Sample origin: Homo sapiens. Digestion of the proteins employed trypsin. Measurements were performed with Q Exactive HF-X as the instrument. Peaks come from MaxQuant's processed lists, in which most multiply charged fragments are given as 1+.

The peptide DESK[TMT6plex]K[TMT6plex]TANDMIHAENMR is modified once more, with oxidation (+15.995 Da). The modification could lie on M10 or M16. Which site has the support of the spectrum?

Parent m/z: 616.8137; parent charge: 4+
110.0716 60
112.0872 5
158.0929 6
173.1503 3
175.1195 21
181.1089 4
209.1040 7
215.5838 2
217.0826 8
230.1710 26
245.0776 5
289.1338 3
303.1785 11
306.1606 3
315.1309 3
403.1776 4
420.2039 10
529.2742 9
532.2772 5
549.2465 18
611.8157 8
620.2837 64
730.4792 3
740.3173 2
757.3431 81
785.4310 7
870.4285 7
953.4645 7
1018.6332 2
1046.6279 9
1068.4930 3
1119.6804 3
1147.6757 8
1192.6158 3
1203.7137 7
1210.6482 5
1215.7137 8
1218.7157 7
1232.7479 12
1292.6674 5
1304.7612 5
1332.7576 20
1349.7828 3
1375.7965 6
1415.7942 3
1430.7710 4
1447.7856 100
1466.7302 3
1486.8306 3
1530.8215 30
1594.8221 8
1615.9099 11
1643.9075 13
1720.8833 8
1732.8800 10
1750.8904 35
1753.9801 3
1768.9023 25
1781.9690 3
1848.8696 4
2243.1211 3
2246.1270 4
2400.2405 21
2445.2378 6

A fit to y4+ at 549.2465, y5+ at 620.2837 and y6+ at 757.3431 is obtained with M10 and not with M16. Site: M10. Peptide: DESK[TMT6plex]K[TMT6plex]TANDM[Oxidation]IHAENMR.

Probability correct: 99%
Labelled peaks: 1447.7856 (b9+) | 757.3431 (y6+) | 620.2837 (y5+) | 110.0716 (immonium H) | 1530.8215 (b10-CH4SO+) | 230.1710 (intact tag) | 175.1195 (y1+) | 1332.7576 (b8+) | 549.2465 (y4+) | 1643.9075 (b11-CH4SO+) | 420.2039 (y3+) | 1046.6279 (b5+) | 217.0826 (a2+) | 1594.8221 (b10+) | 1147.6757 (b6+) | 209.1040 (int(HA)) | 953.4645 (y8-CH4SO+) | 870.4285 (y7+) | 1218.7157 (b7+) | 158.0929 (y1-NH3+) | 245.0776 (b2+) | 112.0872 (immonium R-NH3) | 532.2772 (b10+++) | 1304.7612 (a8+) | 403.1776 (y3-NH3+) | 181.1089 (int(HA-CO)) | 289.1338 (y2-NH3+) | 306.1606 (y2+) | 315.1309 (int(AEN)) | 1119.6804 (a6+) | 1068.4930 (y9-CH4SO+) | 740.3173 (y6-NH3+) | 1018.6332 (a5+)